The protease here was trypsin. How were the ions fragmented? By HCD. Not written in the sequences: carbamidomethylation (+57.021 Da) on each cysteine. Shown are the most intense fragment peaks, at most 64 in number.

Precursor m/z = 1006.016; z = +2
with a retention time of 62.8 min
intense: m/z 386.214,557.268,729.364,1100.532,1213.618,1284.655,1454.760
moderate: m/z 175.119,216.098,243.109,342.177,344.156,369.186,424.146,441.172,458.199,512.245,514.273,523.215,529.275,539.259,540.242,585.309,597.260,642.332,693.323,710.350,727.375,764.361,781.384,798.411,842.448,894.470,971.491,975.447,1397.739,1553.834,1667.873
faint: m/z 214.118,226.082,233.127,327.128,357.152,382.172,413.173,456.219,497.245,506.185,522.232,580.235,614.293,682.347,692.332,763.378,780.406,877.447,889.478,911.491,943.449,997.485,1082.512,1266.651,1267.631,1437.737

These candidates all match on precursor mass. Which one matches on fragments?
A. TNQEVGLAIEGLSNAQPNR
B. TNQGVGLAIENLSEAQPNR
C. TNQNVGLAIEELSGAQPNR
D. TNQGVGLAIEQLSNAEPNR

C: TNQNVGLAIEELSGAQPNR.

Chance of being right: 99%
Peak identities:
175.119,y1
386.214,y3
514.273,y4
585.309,y5
642.332,y6
729.364,y7
842.448,y8
971.491,y9
1100.532,y10
1213.618,y11
1284.655,y12
1397.739,y13
1454.760,y14
1553.834,y15
1667.873,y16
216.098,b2
344.156,b3
458.199,b4
557.268,b5
614.293,b6
727.375,b7
798.411,b8
911.491,b9
369.186,y3-NH3
497.245,y4-NH3
1266.651,y12-H2O
1267.631,y12-NH3
1437.737,y14-NH3
327.128,b3-NH3
441.172,b4-NH3
539.259,b5-H2O
540.242,b5-NH3
597.260,b6-NH3
710.350,b7-NH3
780.406,b8-H2O
781.384,b8-NH3
894.470,b9-NH3
529.275,a5
214.118,internal NV
243.109,internal NQ
342.177,internal QNV
357.152,internal NQN
456.219,internal NQNV